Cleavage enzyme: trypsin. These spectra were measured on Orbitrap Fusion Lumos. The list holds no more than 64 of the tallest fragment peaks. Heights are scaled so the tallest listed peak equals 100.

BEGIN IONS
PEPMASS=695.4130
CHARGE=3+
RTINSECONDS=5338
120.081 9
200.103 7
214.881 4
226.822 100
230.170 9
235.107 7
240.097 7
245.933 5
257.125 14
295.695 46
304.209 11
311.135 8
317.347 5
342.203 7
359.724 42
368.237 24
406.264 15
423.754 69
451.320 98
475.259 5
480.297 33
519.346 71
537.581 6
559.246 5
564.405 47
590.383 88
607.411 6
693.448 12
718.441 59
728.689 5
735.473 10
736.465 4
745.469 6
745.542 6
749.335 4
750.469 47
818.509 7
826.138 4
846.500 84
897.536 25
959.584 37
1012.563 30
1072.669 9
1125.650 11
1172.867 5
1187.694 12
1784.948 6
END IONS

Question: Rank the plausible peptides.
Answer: [TMTpro]-TLAQQLIDFGEIK[TMTpro]
Match confidence: 99%

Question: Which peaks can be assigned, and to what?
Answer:
120.081: imm(F)
200.103: internal AQ
257.125: internal QQ
342.203: internal LID
406.264: b(1)
451.320: y(1)
519.346: b(2)
564.405: y(2)
590.383: b(3)
693.448: y(3)
718.441: b(4)
750.469: y(4)
818.509: a(5)
846.500: b(5)
897.536: y(5)
959.584: b(6)
1012.563: y(6)
1072.669: b(7)
1125.650: y(7)
1187.694: b(8)

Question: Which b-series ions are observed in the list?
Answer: b1, b2, b3, b4, b5, b6, b7 and b8.

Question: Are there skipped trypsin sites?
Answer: There are none.

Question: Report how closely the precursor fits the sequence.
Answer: The theoretical m/z is 695.4131, which gives an error of -0.1 ppm.